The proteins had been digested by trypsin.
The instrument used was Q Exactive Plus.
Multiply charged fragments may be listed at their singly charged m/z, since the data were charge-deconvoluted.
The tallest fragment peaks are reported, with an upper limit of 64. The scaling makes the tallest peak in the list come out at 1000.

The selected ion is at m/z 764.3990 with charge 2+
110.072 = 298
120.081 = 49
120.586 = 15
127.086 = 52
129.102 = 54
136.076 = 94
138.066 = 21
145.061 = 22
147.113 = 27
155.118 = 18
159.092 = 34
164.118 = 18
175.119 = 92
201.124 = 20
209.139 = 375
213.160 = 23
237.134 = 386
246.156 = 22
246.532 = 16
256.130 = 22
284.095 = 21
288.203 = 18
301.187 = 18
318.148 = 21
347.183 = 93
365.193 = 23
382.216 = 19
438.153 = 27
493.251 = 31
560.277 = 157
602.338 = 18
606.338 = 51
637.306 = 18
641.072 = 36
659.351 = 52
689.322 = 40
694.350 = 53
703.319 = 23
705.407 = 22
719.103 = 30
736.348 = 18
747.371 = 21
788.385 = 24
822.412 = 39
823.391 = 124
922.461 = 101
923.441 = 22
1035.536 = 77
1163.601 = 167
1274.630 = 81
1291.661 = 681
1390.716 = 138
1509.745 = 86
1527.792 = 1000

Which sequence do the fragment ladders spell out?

A neutral mass of 1526.783 Da follows from the precursor at m/z 764.3990 with charge 2+.

y series read C-terminus first; origin at water plus a proton (19.018):
y1 175.119: +156.101 = R
y2 288.203: +113.084 = L/I
y? 694.350: +406.147 = a stretch of undetermined residues
y? 823.391: +129.041 = E
y? 922.461: +99.070 = V
y? 1035.536: +113.075 = L/I
y? 1163.601: +128.065 = Q
y? 1291.661: +128.060 = Q
y? 1390.716: +99.055 = V
Intact peptide (MH+) less the final y ion: 137.07 = H

From the N-terminus, the b series, with one proton (1.007) as its origin:
b2 237.134: +236.127 = a mass that would fit H + V
b3 365.193: +128.059 = Q
b4 493.251: +128.058 = Q
b5 606.338: +113.087 = L/I
b6 705.407: +99.069 = V

That gives HVQQLVE[gap 406.147]LR; these steps do not settle the rest. Any L could be I.

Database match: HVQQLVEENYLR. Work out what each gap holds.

- ENY: calculated 406.149, observed 406.147
Whole peptide: calculated 1526.784 Da, measured 1526.783.

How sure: 99%
Assigned peaks: 175.119 y1, 288.203 y2, 694.350 y5, 823.391 y6, 922.461 y7, 1035.536 y8, 1163.601 y9, 1291.661 y10, 1390.716 y11, 237.134 b2, 365.193 b3, 493.251 b4, 606.338 b5, 705.407 b6, 1274.630 y10-NH3, 347.183 b3-H2O, 209.139 a2, 1527.792 prec, 213.160 internal-LV, 110.072 imm(H), 136.076 imm(Y)